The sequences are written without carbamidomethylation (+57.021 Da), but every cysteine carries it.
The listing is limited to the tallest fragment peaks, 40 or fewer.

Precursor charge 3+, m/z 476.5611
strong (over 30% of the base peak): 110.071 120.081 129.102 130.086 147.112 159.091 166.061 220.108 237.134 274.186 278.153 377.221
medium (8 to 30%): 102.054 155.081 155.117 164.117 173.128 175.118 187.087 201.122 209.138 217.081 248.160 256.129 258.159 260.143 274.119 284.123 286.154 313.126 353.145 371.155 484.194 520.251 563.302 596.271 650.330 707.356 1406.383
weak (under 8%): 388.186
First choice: VHPGESNGSWVMK (99%)
Calculated monoisotopic mass: 1426.6663 Da; Error: -3.4 ppm; Bonds covered: 8 of 12; Order not shown by the fragments: V1-H2, P3-E5, S6-N7
Explained peaks: 102.054: immonium E | 110.071: immonium H | 129.102: y1-H2O | 130.086: y1-NH3 | 147.112: y1 | 155.081: int PG | 159.091: immonium W | 209.138: a2 | 217.081: int ES | 237.134: b2 | 258.159: int WV-CO | 260.143: y2-H2O | 274.119: int SW | 278.153: y2 | 284.123: int PGE | 286.154: int WV | 371.155: int PGES | 377.221: y3 | 520.251: b5 | 563.302: y4 | 596.271: y11 2+ | 650.330: y5 | 707.356: y6

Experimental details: Experimental condition: run type: standard. Ions fragmented via HCD. The sample consists of synthetic peptides.